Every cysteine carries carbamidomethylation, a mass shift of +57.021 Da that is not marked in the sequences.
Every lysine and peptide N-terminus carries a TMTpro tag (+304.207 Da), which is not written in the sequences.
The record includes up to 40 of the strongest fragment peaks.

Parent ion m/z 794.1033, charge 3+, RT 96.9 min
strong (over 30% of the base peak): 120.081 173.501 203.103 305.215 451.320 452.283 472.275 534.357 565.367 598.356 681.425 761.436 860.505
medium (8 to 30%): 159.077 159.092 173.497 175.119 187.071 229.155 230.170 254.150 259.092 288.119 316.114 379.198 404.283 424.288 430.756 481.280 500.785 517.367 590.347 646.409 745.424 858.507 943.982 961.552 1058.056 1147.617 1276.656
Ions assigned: 451.320 (y1); 598.356 (y2); 745.424 (y3); 858.507 (y4); 404.283 (b1); 517.367 (b2); 646.409 (b3); 761.436 (b4); 860.505 (b5); 961.552 (b6); 1147.617 (b8); 1276.656 (b9); 534.357 (y2-64); 681.425 (y3-64); 159.077 (internal TG); 187.071 (internal GE); 259.092 (internal EE); 288.119 (internal TGE); 316.114 (internal GEE); 120.081 (immonium F); 305.215 (tag ion)
Proposed peptide: VLEDVTGEEFVLFM(+15.99)K
Estimated probability: 0.99
Mods: oxidation on M14
Explained intensity: 58%
Bonds covered: 12 of 14
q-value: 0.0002
Species: Rattus norvegicus
Residues the ladder does not order: G7-E8, F10-V11

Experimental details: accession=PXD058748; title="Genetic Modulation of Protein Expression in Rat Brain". Derived from Rattus norvegicus. Sample conditions: material: whole brain. The digest was prepared with trypsin. The instrument in this experiment was Orbitrap Fusion; ions were fragmented by HCD.